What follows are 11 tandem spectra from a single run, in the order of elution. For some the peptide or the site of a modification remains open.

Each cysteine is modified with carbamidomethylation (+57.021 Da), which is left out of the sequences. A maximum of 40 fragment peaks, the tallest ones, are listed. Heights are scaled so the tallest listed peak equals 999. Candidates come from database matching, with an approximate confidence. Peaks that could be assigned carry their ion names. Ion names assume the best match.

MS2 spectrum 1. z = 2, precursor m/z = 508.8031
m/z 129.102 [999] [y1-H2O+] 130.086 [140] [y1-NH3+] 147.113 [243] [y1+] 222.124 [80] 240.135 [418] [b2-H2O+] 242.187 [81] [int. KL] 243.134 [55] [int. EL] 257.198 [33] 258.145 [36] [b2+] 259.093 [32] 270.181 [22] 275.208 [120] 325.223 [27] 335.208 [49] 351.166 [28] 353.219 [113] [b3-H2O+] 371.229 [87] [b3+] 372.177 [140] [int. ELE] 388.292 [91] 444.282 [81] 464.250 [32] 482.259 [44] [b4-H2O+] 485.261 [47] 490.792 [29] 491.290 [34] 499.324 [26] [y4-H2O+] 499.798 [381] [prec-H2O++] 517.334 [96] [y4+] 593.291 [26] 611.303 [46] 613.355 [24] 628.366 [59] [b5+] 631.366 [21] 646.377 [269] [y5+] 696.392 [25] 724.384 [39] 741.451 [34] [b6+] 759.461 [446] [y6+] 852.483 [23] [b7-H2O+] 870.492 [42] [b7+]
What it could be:
#1 KELEKLEK (confidence 90%)
#2 EKIEELKK (confidence 5%)
The fragments do not clearly separate these candidates.
Precursor error: +0.3 ppm | Observed mass: 1015.592 Da

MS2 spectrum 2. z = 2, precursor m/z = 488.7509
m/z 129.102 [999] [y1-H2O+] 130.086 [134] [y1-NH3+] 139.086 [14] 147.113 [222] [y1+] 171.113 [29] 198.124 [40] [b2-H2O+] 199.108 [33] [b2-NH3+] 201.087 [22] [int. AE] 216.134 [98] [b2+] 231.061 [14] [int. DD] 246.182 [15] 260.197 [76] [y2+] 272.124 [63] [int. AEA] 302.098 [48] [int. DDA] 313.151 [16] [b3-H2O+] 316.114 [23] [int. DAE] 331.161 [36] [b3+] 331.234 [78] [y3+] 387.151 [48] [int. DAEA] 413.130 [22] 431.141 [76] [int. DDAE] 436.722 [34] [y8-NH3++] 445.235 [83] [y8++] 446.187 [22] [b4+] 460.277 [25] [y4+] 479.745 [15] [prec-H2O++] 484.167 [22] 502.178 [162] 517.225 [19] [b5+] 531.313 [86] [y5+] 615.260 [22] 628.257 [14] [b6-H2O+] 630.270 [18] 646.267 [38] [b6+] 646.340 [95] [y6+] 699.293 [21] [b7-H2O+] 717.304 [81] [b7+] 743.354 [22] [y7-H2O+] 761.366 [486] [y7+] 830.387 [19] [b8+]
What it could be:
#1 SKDDAEAIK (confidence 99%)
Precursor error: -0.0 ppm | Observed mass: 975.487 Da

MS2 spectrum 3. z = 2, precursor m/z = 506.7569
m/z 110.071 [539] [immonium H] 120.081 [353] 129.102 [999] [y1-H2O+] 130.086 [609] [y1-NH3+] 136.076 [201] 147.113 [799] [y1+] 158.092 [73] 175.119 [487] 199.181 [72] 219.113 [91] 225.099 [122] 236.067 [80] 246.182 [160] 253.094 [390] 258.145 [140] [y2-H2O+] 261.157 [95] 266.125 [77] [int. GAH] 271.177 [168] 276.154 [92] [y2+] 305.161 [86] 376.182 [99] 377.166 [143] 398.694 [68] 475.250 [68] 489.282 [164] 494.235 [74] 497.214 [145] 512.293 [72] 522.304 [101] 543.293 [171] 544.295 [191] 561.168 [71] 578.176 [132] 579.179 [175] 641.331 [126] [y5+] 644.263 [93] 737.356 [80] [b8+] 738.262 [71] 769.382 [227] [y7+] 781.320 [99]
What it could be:
#1 GSVGAHIDEK (confidence 75%)
Observed mass: 1011.499 Da

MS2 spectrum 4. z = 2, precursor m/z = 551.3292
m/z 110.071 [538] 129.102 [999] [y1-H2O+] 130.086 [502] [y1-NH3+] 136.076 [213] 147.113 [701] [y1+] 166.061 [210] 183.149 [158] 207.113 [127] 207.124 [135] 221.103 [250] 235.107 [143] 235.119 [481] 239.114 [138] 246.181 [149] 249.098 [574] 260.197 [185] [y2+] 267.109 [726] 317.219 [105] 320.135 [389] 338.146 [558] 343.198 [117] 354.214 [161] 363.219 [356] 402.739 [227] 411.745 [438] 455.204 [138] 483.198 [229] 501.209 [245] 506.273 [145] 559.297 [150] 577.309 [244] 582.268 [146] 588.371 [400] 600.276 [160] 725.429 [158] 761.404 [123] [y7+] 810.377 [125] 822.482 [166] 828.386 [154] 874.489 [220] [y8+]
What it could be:
#1 KVIDLGTDIK (confidence 80%)
Observed mass: 1100.644 Da

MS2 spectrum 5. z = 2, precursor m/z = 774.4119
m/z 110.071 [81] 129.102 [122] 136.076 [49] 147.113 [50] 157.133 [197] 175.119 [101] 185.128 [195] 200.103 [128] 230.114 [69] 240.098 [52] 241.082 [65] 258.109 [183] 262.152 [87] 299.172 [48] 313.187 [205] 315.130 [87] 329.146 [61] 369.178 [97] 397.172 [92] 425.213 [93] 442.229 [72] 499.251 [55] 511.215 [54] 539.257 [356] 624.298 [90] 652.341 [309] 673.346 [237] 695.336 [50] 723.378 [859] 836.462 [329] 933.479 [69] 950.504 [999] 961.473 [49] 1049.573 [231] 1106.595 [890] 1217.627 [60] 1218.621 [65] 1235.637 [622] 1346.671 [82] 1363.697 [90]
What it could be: unidentified
Observed mass: 1546.809 Da

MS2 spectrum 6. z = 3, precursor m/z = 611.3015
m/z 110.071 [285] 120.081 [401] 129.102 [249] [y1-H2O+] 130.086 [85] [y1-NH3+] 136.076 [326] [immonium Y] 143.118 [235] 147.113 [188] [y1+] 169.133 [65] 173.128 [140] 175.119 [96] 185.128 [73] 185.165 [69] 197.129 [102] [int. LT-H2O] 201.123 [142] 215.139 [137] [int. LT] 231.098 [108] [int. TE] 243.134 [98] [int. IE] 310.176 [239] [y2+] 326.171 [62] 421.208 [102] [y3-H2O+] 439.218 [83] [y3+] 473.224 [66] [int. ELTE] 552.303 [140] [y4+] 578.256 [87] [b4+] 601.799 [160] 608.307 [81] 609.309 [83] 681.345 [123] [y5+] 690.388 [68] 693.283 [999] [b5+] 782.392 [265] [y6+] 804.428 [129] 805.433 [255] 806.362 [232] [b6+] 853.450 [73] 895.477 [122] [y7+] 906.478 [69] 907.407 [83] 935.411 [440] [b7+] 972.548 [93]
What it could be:
#1 RYEEDIELTEIEYK selected as M+2 (confidence 99%)
Observed mass: 1830.883 Da (M+2 peak)

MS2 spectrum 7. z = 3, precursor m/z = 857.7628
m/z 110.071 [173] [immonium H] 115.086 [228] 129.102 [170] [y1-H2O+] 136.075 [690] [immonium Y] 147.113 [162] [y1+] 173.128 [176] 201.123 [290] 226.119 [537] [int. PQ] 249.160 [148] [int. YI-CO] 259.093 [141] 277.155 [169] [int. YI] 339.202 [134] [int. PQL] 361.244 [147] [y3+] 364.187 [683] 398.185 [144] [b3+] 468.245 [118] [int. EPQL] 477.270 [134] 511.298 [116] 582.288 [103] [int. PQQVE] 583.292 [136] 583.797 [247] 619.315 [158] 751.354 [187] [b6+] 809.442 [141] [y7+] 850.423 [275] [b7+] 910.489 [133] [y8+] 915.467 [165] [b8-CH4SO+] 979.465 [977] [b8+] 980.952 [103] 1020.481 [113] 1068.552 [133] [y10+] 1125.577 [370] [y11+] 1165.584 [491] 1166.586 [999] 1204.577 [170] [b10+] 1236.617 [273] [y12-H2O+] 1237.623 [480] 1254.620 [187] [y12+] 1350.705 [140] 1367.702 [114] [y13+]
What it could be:
#1 M[Oxidation]LHPQQVEPQLEGGTTGDYITIK (confidence 98%)
Precursor error: -0.8 ppm | Observed mass: 2570.267 Da

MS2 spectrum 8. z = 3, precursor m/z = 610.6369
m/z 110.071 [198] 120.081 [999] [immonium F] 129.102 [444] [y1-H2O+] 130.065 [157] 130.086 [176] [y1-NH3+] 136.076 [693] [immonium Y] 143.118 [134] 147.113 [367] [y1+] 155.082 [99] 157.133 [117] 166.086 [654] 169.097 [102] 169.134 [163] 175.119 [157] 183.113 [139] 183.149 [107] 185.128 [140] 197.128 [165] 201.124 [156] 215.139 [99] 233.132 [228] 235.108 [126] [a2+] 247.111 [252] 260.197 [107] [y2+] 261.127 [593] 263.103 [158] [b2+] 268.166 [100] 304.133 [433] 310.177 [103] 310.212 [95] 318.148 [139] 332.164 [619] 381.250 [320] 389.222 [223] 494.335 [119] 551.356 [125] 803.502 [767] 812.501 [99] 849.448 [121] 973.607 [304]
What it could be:
#1 FDAPGFYLNTTEDVLK (confidence 60%)
Observed mass: 1828.889 Da

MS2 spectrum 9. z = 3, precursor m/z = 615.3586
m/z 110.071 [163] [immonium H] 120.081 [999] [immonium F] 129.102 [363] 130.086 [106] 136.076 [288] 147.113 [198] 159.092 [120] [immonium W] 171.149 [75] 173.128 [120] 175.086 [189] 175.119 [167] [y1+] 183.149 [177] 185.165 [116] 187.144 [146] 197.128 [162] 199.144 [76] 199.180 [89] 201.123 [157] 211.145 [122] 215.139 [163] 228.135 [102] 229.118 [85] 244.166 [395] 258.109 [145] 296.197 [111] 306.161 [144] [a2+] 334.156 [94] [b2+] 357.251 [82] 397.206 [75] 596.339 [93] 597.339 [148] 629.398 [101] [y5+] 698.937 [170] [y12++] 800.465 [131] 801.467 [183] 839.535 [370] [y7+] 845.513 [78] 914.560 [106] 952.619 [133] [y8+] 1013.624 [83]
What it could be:
#1 FWNPPHIIPLVELIR (confidence 90%)
Precursor error: +1.7 ppm | Observed mass: 1843.054 Da

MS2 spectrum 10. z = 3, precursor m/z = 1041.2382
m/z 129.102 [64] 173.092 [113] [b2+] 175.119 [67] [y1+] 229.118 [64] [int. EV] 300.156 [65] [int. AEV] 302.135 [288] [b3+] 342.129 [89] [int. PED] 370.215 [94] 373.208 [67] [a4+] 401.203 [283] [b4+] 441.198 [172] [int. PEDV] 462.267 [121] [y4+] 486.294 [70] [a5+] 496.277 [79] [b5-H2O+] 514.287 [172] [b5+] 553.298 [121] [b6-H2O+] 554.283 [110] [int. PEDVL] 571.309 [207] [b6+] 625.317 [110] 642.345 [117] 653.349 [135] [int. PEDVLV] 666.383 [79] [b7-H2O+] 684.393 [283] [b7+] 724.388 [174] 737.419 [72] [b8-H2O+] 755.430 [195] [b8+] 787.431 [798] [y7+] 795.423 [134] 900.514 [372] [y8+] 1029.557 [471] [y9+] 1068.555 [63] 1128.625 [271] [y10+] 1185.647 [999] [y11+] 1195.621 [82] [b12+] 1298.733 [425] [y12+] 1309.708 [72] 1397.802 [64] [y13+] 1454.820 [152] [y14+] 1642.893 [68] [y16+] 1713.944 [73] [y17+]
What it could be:
#1 TAEVLGIAPEDVLVASTGVIGVELPVESVTR selected as M+1 (confidence 99%)
Observed mass: 3120.693 Da (M+1 peak)

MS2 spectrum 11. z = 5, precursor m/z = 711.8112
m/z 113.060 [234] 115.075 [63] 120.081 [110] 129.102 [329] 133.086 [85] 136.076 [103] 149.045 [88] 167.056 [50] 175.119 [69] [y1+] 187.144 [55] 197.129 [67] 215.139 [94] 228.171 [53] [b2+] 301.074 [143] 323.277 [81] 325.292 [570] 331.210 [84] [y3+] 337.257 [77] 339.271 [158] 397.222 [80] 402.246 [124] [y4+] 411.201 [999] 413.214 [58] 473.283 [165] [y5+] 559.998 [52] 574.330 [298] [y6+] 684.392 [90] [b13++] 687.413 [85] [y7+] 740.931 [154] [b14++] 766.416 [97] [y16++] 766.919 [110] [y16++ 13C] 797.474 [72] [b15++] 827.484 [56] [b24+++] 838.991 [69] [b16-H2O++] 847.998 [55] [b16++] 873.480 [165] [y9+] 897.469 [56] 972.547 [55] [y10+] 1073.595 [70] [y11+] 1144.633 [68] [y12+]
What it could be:
#1 VKEIKPQIVGMSGLLTLTLGAMKATVDALTAAGVR selected as M+2 (confidence 90%)
Observed mass: 3554.020 Da (M+2 peak)

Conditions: The digest was prepared with trypsin. Instrument: Orbitrap Exploris 480 (fragmentation by HCD).